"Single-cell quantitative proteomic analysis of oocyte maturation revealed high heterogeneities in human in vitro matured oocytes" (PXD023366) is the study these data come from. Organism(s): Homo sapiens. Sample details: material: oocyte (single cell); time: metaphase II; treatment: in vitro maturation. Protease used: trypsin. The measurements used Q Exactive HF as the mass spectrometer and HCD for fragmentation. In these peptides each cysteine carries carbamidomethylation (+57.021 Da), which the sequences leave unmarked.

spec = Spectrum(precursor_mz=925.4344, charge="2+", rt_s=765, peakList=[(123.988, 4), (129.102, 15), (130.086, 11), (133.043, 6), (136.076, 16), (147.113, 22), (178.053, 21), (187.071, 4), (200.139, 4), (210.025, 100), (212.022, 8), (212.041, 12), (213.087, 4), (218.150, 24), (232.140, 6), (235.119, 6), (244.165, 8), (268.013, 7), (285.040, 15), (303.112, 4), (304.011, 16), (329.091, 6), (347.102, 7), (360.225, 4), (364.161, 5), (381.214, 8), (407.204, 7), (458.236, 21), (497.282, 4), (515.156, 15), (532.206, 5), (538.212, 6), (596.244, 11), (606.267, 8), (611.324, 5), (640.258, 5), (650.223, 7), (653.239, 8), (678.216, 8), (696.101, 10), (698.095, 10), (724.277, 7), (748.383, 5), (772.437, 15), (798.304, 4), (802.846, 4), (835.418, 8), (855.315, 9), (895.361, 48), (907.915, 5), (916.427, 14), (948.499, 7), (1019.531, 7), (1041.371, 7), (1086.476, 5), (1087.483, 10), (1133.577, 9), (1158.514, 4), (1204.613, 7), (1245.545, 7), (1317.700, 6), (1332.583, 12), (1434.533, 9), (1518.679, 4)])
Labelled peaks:
y_1-H2O	129.102
y_1-NH3	130.086
immonium C(cam)	133.043
y_1	147.113
b_2	187.071
b_3-H2O	329.091
b_3	347.102
y_3	360.225
y_4	497.282
b_5-H2O	515.156
y_5	611.324
y_6	748.383
b_15++	802.846
y_7	835.418
parent-H2O++	916.427
y_8	948.499
y_9	1019.531
y_10	1133.577
y_11	1204.613
y_12	1317.700
What it could be:
1. EGCGELANALSHNHNVK (99%)
Modified residues: only the fixed ones; Theoretical neutral mass: 1848.8537 Da; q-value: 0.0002; Species: Homo sapiens; Observed mass: 1848.854 Da